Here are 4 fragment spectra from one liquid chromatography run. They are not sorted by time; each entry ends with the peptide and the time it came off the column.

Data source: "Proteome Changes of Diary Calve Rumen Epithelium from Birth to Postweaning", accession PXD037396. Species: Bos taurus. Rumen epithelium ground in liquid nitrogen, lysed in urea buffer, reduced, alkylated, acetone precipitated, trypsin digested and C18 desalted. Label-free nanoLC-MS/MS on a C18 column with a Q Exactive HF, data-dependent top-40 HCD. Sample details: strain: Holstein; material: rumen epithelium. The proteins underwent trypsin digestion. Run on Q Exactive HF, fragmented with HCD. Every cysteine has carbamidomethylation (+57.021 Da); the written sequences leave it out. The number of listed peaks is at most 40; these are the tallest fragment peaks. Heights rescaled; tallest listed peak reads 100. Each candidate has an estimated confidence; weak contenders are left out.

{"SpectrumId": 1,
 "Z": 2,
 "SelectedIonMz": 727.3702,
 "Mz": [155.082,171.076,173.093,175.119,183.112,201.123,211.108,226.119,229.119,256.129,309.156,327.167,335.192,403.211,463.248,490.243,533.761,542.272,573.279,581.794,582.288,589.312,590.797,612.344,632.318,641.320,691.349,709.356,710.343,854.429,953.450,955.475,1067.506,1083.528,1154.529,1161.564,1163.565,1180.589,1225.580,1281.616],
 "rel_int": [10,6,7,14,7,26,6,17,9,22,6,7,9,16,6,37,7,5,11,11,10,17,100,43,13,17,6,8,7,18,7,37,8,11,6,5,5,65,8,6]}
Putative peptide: ATTPQTQHVSPMR (90%)
Peak annotations: {"y10++": 590.797, "y10": 1180.589, "y4": 490.243, "y8": 955.475, "b3-H2O": 256.129, "y7": 854.429, "y5": 589.312, "internal PQ": 226.119, "y11++": 641.320, "y3": 403.211, "y1": 175.119, "y11-H2O++": 632.318, "y10-H2O++": 581.794, "y9": 1083.528, "b6-H2O": 582.288, "b2-H2O": 155.082, "internal TPQ": 327.167, "b7-H2O": 710.343, "y9-NH3++": 533.761, "b2": 173.093, "internal TPQ-H2O": 309.156, "internal PQTQHV": 691.349, "y10-NH3": 1163.565, "y9++": 542.272}
Likely interfering peptide: EVASNTEM[Oxidation]IQTSK (2+, m/z 727.34): b2 229.119, y3 335.192, y4 463.248, y9 1067.506, y10 1154.529
RT: 11.3 min

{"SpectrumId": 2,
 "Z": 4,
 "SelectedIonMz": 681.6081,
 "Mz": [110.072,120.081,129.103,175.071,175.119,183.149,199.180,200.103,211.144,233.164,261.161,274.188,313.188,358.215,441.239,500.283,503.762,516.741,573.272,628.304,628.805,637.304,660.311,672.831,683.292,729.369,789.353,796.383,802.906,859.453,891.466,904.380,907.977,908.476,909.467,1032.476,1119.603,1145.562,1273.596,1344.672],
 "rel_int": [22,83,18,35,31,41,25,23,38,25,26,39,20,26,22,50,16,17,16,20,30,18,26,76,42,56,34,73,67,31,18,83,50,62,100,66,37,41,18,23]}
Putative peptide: DSTIEHLLPLFLAQLKDECPEVR (99%)
Peak annotations: {"b8": 909.467, "y7": 904.380, "F immonium": 120.081, "y11++": 672.831, "b7": 796.383, "y13++": 802.906, "y8": 1032.476, "prec+++": 908.476, "y12++": 729.369, "y15++": 907.977, "y4": 500.283, "b6": 683.292, "internal LP-CO": 183.149, "y9": 1145.562, "y2": 274.188, "internal LP": 211.144, "b10": 1119.603, "a2": 175.071, "y6": 789.353, "y1": 175.119, "y14++": 859.453, "y10-NH3++": 628.805, "y5": 660.311, "internal LF": 261.161, "internal LF-CO": 233.164, "internal AQ": 200.103, "H immonium": 110.072, "internal LAQ": 313.188, "y10-H2O++": 628.304, "y8++": 516.741, "b9++": 503.762}
RT: 54.7 min

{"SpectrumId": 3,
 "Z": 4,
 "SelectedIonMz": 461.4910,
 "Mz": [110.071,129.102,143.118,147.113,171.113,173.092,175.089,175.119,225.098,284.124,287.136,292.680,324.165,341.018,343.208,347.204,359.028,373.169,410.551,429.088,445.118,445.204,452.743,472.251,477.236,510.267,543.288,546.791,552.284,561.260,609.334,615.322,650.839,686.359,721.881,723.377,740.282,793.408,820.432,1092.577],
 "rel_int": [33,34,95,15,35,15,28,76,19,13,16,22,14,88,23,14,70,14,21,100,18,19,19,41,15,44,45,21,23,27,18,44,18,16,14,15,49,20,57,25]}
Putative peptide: AVETAAAHGSKPNVYATR (99%)
Peak annotations: {"a2": 143.118, "y1": 175.119, "y7": 820.432, "y11++": 615.322, "y4": 510.267, "b2": 171.113, "H immonium": 110.071, "y10": 1092.577, "y11+++": 410.551, "y10++": 546.791, "y5": 609.334, "y12++": 650.839, "y13++": 686.359, "y6": 723.377, "internal TA": 173.092, "y14++": 721.881, "internal ETAA": 373.169, "y3": 347.204}
RT: 11.0 min

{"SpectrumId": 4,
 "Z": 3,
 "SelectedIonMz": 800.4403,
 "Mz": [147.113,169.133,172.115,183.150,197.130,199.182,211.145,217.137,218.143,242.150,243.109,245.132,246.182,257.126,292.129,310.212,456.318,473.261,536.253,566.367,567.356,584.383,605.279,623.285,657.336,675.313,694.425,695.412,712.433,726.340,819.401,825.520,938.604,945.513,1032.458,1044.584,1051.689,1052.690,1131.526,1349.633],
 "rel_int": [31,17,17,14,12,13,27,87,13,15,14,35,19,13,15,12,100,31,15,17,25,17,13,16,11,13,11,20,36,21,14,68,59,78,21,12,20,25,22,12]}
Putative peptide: MLSGFSPVEGTNQLLLQQPLVK (99%)
Peak annotations: {"y4": 456.318, "a2": 217.137, "y7": 825.520, "y8": 938.604, "y6": 712.433, "b2": 245.132, "y1": 147.113, "internal PL": 211.145, "y9 iso1": 1052.690, "y5-NH3": 567.356, "y9": 1051.689, "y6-NH3": 695.412, "y2": 246.182, "y5": 584.383, "internal PV-CO": 169.133, "b6": 623.285, "b5": 536.253, "internal SGF": 292.129, "internal QL": 242.150, "b8": 819.401, "internal NQ": 243.109, "internal PL-CO": 183.150, "internal QQ": 257.126, "b6-H2O": 605.279, "a2 iso1": 218.143, "internal PLV": 310.212, "internal PV": 197.130}
RT: 53.9 min